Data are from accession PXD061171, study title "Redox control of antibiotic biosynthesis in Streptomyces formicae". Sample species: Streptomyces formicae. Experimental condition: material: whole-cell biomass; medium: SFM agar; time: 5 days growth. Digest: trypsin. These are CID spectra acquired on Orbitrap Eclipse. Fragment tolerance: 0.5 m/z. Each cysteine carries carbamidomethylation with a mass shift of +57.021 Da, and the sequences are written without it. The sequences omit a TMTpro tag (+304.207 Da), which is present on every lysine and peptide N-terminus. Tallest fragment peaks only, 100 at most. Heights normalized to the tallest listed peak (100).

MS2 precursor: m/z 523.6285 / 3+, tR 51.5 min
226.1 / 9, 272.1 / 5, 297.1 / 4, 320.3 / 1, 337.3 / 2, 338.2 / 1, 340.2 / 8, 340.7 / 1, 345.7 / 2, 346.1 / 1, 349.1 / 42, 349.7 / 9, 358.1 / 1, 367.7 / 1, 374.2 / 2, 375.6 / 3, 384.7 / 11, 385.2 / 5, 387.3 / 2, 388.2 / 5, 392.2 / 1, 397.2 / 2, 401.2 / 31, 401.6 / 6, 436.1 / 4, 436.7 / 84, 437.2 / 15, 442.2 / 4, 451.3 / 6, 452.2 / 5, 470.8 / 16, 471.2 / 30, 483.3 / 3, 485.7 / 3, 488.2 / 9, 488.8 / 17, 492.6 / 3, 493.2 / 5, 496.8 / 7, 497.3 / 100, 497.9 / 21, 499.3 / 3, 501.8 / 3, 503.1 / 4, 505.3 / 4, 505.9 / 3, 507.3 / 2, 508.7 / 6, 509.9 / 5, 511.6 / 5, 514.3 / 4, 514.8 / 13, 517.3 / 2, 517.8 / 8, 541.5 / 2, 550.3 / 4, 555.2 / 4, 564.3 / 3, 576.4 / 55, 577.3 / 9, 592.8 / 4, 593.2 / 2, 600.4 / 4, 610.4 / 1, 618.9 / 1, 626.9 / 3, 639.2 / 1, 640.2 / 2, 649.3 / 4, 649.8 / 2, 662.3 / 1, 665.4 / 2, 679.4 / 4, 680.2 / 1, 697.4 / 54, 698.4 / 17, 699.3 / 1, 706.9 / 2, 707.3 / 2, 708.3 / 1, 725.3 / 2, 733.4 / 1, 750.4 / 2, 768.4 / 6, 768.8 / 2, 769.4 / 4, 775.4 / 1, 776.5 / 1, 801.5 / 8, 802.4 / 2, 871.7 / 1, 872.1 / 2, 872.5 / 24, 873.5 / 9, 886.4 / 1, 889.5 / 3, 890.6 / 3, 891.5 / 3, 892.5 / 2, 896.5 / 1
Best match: EAAPQAPTGGLPR, very strong
Molecular formula: C62[13C]7H114N18[15N]2O21; Intensity explained: 55%; Bonds covered: 8 of 12; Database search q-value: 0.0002; Protein match: Methylmalonyl-CoA mutase (KY5_0405, A0A291Q1M1); Protein positions: 460-472; Protein's organism: Streptomyces formicae; Order not shown by the fragments: E1-A2, P4-Q5, G10-L11, P12-R13
Assigned peaks: 272.1 -> y2; 349.1 -> y7++; 384.7 -> y8++; 436.7 -> b6++; 442.2 -> y4; 488.2 -> y10-H2O++ or b2-NH3; 497.3 -> y10++; 499.3 -> y5; 505.3 -> b2; 576.4 -> b3; 577.3 -> b3 13C; 600.4 -> y6; 697.4 -> y7; 698.4 -> y7 13C; 768.4 -> y8; 801.5 -> b5; 802.4 -> b5 13C; 872.5 -> b6; 873.5 -> b6 13C